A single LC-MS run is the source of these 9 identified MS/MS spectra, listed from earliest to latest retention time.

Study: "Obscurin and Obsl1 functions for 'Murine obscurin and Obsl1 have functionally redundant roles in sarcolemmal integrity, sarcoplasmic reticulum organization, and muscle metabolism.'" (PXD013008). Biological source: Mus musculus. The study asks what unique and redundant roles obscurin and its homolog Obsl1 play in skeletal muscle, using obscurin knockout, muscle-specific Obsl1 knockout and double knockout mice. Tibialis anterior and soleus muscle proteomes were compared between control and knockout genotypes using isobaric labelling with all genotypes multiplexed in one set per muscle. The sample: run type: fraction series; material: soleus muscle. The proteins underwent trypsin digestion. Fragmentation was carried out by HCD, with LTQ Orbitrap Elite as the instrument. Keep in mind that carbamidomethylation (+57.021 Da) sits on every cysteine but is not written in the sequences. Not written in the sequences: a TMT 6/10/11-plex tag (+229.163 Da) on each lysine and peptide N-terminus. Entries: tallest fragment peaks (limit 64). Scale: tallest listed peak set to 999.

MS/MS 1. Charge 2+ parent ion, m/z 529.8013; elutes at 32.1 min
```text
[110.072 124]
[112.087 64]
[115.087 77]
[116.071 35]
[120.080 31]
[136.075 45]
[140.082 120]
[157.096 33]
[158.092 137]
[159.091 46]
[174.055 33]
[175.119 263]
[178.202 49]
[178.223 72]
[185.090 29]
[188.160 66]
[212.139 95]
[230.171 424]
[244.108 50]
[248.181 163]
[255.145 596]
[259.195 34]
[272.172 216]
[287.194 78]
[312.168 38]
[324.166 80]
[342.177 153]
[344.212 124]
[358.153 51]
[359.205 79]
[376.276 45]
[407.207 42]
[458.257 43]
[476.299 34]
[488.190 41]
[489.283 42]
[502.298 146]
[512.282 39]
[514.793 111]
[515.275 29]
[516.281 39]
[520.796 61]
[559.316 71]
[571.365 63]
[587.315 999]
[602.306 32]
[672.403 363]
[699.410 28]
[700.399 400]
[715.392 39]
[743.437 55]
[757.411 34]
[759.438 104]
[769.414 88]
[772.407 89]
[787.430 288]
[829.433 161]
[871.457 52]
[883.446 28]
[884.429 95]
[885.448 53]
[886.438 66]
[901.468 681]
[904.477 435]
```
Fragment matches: 587.315 (b4), 255.145 (y2-17), 230.171 (intact tag), 700.399 (b5), 672.403 (a5), 787.430 (b6), 175.119 (y1), 272.172 (y2), 342.177 (y3-17), 502.298 (a3), 158.092 (y1-17), 344.212 (b2), 759.438 (a6), 772.407 (y7), 769.414 (b6-18), 359.205 (y3), 287.194 (b1), 559.316 (a4), 112.087 (Imm-R-17), 520.796 (p-18^2), 244.108 (GW internal), 159.091 (Imm-W), 512.282 (b3-18), 715.392 (y6), 259.195 (a1), 157.096 (SP-28 internal), 185.090 (SP internal)
Peptide call: GGWGISPR (very high)
Molecular formula: C45[13C]4H76N13[15N]O12; Bonds covered: 6 of 7

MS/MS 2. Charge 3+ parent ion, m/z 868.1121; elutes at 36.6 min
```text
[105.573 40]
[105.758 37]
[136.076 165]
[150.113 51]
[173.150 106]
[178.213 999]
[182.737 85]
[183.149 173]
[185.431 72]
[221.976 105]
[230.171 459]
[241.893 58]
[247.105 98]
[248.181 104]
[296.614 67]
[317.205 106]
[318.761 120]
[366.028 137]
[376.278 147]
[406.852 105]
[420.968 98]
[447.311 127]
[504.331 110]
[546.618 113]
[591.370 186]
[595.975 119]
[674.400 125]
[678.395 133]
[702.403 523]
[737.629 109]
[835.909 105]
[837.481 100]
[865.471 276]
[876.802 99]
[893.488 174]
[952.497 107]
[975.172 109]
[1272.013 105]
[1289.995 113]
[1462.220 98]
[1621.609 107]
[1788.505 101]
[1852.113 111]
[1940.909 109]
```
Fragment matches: 702.403 (b5), 230.171 (intact tag), 865.471 (b6), 591.370 (y4), 893.488 (y8), 136.076 (Imm-Y), 376.278 (y1), 678.395 (y5), 447.311 (y2), 504.331 (y3), 952.497 (b7), 317.205 (b1)
Peptide call: SLSGQYSCTATNPIGSASSGAK (high)
Molecular formula: C103[13C]8H182N28[15N]2O39S; Bonds covered: 10 of 21; Species: Mus musculus

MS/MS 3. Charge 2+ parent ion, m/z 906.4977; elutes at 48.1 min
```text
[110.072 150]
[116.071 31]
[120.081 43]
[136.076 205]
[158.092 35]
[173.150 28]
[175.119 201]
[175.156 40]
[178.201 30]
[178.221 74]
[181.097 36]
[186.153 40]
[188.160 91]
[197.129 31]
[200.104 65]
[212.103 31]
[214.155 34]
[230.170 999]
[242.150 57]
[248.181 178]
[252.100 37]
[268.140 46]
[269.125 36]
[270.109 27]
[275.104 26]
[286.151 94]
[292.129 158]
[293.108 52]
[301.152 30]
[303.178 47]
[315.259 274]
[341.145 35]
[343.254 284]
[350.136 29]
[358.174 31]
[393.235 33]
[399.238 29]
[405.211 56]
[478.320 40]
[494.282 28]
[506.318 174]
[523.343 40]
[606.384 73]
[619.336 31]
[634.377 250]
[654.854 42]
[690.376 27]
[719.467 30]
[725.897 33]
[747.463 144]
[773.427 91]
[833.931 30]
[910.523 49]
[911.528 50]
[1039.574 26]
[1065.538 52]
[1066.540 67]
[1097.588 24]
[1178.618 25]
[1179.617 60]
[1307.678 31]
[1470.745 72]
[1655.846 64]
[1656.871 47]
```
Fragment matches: 230.170 (intact tag), 343.254 (b1), 315.259 (a1), 634.377 (b3), 136.076 (Imm-Y), 175.119 (y1), 506.318 (b2), 292.129 (YQ internal), 747.463 (b4), 286.151 (y2-17), 773.427 (y7), 606.384 (a3), 1066.540 (y9 isotope), 200.104 (AQ internal), 1179.617 (b8-18), 242.150 (QI internal), 405.211 (YQI internal), 1065.538 (y9), 911.528 (b5 isotope), 910.523 (b5), 303.178 (y2), 478.320 (a2), 158.092 (y1-17), 214.155 (QI-28 internal), 358.174 (GTAQ internal), 719.467 (a4), 301.152 (TAQ internal), 399.238 (y3-17), 350.136 (YEG internal), 1039.574 (b6), 1178.618 (y10)
Peptide call: IYQIYEGTAQIQR (very high)
Molecular formula: C79[13C]4H131N20[15N]O24; Bonds covered: 8 of 12; Species: Mus musculus

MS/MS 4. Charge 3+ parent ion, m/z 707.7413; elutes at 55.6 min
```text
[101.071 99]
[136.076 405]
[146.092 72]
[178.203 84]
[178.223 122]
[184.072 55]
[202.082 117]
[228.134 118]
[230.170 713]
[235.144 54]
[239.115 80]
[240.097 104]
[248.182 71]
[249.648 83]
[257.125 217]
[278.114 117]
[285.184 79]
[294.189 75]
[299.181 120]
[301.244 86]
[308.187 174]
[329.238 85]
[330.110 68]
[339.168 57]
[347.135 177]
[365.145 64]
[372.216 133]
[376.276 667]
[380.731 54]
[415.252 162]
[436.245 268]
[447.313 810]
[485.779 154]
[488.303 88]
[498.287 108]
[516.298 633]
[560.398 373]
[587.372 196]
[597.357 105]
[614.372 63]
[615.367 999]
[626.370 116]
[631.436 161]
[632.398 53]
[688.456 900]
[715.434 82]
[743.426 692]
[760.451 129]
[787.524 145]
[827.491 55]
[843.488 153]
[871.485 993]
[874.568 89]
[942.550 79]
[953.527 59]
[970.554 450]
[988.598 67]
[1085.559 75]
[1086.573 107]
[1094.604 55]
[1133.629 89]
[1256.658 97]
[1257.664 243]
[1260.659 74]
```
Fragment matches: 615.367 (b4), 871.485 (b6), 688.456 (y5), 447.313 (y2), 230.170 (intact tag), 743.426 (b5), 376.276 (y1), 516.298 (b3), 970.554 (b7), 136.076 (Imm-Y), 560.398 (y3), 257.125 (QQ internal), 587.372 (a4), 347.135 (YNS-18 internal), 415.252 (b2), 631.436 (y4), 843.488 (a6), 787.524 (y6), 228.134 (VQ internal), 202.082 (NS internal), 278.114 (YN internal), 498.287 (b3-18), 597.357 (b4-18), 101.071 (Imm-Q), 488.303 (a3), 715.434 (a5), 988.598 (y8), 365.145 (YNS internal), 953.527 (b7-17), 184.072 (NS-18 internal)
Peptide call: GQTVQQVYNSVGALAK (very high)
Molecular formula: C88[13C]8H159N23[15N]2O28; Bonds covered: 13 of 15

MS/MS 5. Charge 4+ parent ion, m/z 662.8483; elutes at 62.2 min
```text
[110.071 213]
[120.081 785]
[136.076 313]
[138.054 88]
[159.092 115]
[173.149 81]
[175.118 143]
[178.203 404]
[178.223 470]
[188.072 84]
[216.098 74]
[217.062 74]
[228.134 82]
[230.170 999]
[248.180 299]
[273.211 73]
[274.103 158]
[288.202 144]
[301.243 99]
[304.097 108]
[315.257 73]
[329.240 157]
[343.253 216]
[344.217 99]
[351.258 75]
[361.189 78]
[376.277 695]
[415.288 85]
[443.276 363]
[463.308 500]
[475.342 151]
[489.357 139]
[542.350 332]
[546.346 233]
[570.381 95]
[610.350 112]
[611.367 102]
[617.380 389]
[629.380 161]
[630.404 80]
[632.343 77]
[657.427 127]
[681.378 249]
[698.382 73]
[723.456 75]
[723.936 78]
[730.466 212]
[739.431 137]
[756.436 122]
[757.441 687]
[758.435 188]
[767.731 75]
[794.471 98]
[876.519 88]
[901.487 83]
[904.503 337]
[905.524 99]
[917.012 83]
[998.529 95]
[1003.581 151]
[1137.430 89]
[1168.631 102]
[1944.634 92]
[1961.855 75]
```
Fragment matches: 230.170 (intact tag), 120.081 (Imm-F), 376.277 (y1), 757.441 (b5), 463.308 (y2), 617.380 (y4-64), 443.276 (b2), 904.503 (b6), 542.350 (b3), 681.378 (y4), 546.346 (y3-64), 730.466 (y5-64), 629.380 (b4), 274.103 (SAD internal), 1003.581 (b7), 739.431 (b5-18), 610.350 (y3), 611.367 (b4-18), 344.217 (b1), 794.471 (y5), 876.519 (y6-17), 415.288 (a2), 216.098 (SQ internal)
Peptide call: NVVSQFVSSM(ox)SASADVLAM(ox)SK (very high)
Molecular formula: C107[13C]8H192N26[15N]2O38S2; Bonds covered: 12 of 20; Species: Mus musculus

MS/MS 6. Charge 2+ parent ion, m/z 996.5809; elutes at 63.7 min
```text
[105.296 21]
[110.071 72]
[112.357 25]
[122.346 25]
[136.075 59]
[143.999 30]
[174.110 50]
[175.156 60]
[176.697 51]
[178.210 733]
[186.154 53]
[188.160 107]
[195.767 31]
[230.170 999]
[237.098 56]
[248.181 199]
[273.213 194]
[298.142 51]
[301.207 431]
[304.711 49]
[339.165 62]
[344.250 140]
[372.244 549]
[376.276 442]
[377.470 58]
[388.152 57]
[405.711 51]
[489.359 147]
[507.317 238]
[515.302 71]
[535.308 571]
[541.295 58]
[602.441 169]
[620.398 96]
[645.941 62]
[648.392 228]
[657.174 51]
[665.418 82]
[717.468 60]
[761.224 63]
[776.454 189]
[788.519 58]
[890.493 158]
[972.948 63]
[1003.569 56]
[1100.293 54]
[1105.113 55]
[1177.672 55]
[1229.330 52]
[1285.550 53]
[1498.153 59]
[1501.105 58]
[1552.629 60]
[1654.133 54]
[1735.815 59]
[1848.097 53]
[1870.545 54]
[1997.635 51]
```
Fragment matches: 230.170 (intact tag), 535.308 (b3), 372.244 (b2), 376.276 (y1), 301.207 (b1), 507.317 (a3), 648.392 (b4), 273.213 (a1), 776.454 (b5), 602.441 (y3), 890.493 (b6), 489.359 (y2), 344.250 (a2), 620.398 (a4), 717.468 (y4), 136.075 (Imm-Y), 1003.569 (b7)
Peptide call: AAYLQNLNSADLLK (very high)
Molecular formula: C84[13C]8H152N20[15N]2O26; Bonds covered: 11 of 13; Species: Mus musculus

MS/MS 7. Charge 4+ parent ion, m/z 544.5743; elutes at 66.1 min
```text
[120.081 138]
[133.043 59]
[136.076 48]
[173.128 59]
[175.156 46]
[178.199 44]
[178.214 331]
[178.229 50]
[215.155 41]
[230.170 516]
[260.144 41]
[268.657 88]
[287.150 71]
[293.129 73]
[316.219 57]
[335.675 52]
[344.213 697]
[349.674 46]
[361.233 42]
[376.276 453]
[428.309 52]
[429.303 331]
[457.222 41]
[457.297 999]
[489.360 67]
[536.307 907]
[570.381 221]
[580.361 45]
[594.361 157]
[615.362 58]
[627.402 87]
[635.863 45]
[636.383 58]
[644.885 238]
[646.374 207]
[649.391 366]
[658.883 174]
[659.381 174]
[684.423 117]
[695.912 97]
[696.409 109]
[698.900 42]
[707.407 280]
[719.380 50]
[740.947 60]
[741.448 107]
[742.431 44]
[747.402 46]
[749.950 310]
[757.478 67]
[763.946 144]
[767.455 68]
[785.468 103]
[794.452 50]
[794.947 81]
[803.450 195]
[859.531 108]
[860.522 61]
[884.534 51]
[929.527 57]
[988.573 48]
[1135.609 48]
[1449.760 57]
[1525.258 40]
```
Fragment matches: 457.297 (b2), 536.307 (y2), 344.213 (b1), 230.170 (intact tag), 376.276 (y1), 649.391 (y3), 429.303 (a2), 707.407 (b11^2), 570.381 (b3), 646.374 (y8^2), 803.450 (y12^2), 658.883 (b10^2), 659.381 (b10^2 isotope), 594.361 (b9^2), 763.946 (b12^2), 120.081 (Imm-F), 684.423 (b5), 696.409 (y9^2 isotope), 859.531 (y5), 785.468 (b6), 695.912 (y9^2), 268.657 (y2^2), 627.402 (b4), 794.947 (y12-17^2), 767.455 (b6-18), 757.478 (a6), 133.043 (Imm-C(cam)), 316.219 (a1), 884.534 (b7), 794.452 (y12-18^2), 988.573 (y6), 698.900 (b11-17^2), 260.144 (y2-17^2)
Peptide call: NILGGTVFREPIICK (very high)
Molecular formula: C93[13C]8H169N23[15N]2O25S; Bonds covered: 13 of 14; Species: Mus musculus

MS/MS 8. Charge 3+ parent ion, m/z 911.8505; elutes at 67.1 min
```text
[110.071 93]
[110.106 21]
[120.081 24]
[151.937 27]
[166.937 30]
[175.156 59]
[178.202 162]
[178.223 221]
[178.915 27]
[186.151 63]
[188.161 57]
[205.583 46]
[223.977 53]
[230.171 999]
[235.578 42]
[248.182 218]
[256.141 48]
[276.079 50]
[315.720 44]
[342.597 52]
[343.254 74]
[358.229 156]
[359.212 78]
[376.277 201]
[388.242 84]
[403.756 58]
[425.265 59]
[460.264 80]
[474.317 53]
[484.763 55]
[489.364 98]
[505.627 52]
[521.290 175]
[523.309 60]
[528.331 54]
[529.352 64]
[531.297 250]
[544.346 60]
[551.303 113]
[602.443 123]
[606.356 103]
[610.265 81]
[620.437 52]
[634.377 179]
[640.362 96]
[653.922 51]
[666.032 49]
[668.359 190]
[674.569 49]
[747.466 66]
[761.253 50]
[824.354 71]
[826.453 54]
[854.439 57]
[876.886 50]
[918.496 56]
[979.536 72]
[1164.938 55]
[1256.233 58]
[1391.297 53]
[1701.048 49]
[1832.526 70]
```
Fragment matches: 230.171 (intact tag), 531.297 (b3), 376.277 (y1), 668.359 (b4), 602.443 (y3), 606.356 (b6^2), 489.364 (y2), 640.362 (a4), 110.071 (Imm-H), 610.265 (PPWND internal), 460.264 (b2), 359.212 (b1), 523.309 (y7^2), 854.439 (b5)
Peptide call: ETAHWKPPPWNDVDILK (very high)
Molecular formula: C120[13C]12H200N27[15N]3O32; Bonds covered: 10 of 16; Species: Mus musculus

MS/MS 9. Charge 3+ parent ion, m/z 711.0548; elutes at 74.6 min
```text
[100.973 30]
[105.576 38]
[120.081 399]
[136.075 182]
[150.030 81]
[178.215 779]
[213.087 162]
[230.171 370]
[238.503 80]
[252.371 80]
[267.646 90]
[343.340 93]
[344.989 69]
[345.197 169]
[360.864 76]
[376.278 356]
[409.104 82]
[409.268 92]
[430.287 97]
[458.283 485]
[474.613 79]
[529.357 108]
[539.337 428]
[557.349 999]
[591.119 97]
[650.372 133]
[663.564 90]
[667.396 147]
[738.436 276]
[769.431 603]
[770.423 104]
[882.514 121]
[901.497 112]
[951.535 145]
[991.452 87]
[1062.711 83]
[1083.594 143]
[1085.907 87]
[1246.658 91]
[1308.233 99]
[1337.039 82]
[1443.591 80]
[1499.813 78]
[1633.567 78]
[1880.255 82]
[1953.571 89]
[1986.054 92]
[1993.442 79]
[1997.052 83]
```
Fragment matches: 557.349 (b3), 769.431 (b5), 458.283 (b2), 539.337 (y2), 120.081 (Imm-F), 230.171 (intact tag), 376.278 (y1), 738.436 (y4), 136.075 (Imm-Y), 345.197 (b1), 213.087 (PD internal), 667.396 (y3), 951.535 (b7-18), 1083.594 (b8), 650.372 (y3-17), 882.514 (b6), 901.497 (y5), 529.357 (a3), 430.287 (a2)
Peptide call: DLVPDLSNFYAQYK (very high)
Molecular formula: C94[13C]8H153N19[15N]2O28; Bonds covered: 11 of 13; Species: Mus musculus